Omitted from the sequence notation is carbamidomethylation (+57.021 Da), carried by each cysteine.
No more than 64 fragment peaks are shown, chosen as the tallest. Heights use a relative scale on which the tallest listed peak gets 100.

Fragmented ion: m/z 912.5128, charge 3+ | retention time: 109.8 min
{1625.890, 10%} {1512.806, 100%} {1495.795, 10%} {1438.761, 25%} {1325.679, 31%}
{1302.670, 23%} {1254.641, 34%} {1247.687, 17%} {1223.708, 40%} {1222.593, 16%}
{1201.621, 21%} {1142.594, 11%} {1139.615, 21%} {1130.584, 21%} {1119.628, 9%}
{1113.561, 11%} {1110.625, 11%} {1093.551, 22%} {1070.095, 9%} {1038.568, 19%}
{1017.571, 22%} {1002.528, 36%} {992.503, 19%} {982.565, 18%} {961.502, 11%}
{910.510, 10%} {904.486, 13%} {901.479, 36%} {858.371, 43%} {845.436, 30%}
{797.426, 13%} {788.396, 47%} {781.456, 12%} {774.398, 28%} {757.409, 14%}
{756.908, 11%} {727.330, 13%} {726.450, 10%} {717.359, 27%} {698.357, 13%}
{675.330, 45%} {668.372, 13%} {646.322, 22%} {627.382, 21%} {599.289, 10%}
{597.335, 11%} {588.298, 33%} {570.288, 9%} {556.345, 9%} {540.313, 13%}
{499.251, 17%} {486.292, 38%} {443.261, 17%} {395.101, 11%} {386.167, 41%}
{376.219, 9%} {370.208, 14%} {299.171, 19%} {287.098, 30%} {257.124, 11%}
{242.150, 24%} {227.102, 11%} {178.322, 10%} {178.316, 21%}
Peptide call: LQGAQVAISNKIPLTAQTLAACPELK
Estimated probability: 99%
Other candidates: -
Modifications: only the fixed ones | Elemental formula: C120H207N33O37S | Intensity explained: 47% | Backbone bonds with an ion: 18 of 25 | Neutral mass: 2734.517 Da
Fragment assignments: int PE at 227.102, b2 at 242.150, int QGA at 257.124, b3 at 299.171, b4 at 370.208, int ISNK at 443.261, y4 at 486.292, b6 at 597.335, y5 at 646.322, b7 at 668.372, y6 at 717.359, y14^2 at 756.908, y14^2 isotope at 757.409, b8 at 781.456, y7 at 788.396, y8 at 901.479, y9 at 1002.528, y20^2 at 1070.095, b11 at 1110.625, y10-17 at 1113.561, y21^2 at 1119.628, y10 at 1130.584, y11 at 1201.621, b12 at 1223.708, y24^2 at 1247.687, y12 at 1302.670, y14 at 1512.806, y15 at 1625.890

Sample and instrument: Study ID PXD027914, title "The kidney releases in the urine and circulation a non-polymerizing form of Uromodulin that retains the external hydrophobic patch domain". The sample was digested using trypsin. The peptide ions were fragmented by HCD.